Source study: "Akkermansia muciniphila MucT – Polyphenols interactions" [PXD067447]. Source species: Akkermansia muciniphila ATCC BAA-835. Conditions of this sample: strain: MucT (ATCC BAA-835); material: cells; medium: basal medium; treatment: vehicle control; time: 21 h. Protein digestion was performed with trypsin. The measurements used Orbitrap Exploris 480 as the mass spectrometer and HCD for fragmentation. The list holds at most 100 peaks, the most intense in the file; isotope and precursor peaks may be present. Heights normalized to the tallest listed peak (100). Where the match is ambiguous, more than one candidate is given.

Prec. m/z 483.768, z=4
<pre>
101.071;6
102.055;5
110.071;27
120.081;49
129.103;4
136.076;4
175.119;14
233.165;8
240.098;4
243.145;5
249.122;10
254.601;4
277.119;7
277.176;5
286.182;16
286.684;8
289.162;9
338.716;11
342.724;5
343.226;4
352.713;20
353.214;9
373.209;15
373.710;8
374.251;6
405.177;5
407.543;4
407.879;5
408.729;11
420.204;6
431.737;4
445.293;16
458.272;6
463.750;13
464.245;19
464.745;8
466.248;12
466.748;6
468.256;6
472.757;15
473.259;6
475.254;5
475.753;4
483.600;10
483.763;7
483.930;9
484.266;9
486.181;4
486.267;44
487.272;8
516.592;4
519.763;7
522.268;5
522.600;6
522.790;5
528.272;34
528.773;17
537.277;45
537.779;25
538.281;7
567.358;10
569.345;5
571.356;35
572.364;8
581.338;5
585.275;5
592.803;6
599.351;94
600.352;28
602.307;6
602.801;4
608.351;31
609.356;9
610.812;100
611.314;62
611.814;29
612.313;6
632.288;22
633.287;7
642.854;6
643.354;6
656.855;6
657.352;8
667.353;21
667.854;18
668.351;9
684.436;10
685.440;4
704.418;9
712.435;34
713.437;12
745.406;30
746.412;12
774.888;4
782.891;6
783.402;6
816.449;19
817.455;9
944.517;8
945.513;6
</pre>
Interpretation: LRESILFEQAHYAAKR - 99%
Modifications: none
Theoretical neutral mass: 1931.0377 Da
Intensity explained: 75%
Protein: TPR repeat-containing protein (Amuc_0466, B2UNJ2)
Neutral mass: 1931.043 Da
Marked peaks: y1 = 175.119, y3 = 374.251, y4 = 445.293, y5 = 608.351, y6 = 745.406, y6²⁺ = 373.209, y7 = 816.449, y7²⁺ = 408.729, y8²⁺ = 472.757, y9²⁺ = 537.277, y10²⁺ = 610.812, y10³⁺ = 407.543, y11²⁺ = 667.353, b4 = 486.267, b5 = 599.351, b6 = 712.435, y8-NH3²⁺ = 464.245, y9-H2O²⁺ = 528.272, b4-H2O = 468.256, b5-H2O = 581.338, a4 = 458.272, a5 = 571.356, a6 = 684.436, precursor⁴⁺ = 483.763, internal FE-CO = 249.122, internal FE = 277.119, internal FEQ = 405.177, immonium Q = 101.071, immonium E = 102.055, immonium H = 110.071, immonium F = 120.081, immonium Y = 136.076, y6²⁺ isotope = 373.710, y10³⁺ isotope = 407.879, y8-NH3²⁺ isotope = 464.745, y8²⁺ isotope = 473.259, b4 isotope = 487.272, y9-H2O²⁺ isotope = 528.773, y9²⁺ isotope = 537.779, y9²⁺ 2nd isotope = 538.281, a5 isotope = 572.364, b5 isotope = 600.352, y5 isotope = 609.356, y10²⁺ isotope = 611.314, y10²⁺ 2nd isotope = 611.814, y10²⁺ 3rd isotope = 612.313, y11²⁺ isotope = 667.854, y11²⁺ 2nd isotope = 668.351, a6 isotope = 685.440, b6 isotope = 713.437, y6 isotope = 746.412, y7 isotope = 817.455